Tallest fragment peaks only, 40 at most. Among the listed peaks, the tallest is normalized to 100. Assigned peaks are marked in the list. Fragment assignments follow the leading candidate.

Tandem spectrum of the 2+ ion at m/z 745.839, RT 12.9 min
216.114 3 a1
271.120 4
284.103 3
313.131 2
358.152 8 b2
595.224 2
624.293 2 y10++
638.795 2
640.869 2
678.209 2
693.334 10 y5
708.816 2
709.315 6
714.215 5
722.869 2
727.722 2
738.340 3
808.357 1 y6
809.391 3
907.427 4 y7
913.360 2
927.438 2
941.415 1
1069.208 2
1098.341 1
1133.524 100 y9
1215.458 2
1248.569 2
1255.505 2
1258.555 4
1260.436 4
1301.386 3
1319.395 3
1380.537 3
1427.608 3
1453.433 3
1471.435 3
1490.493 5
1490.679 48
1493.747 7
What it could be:
1. (+57.02)-WNPEVDC(+57.02)TEKR - good, 90%
Molecular formula: C62H95N19O22S; Monoisotopic mass: 1489.6620 Da; Taxon: Homo sapiens; Precursor neutral mass: 1489.663 Da; Residues the ladder does not order: P3-E4, C7-R11

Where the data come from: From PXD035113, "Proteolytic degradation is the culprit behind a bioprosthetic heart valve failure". Sample from Homo sapiens. Peptides were generated by digestion with trypsin. The data come from maXis.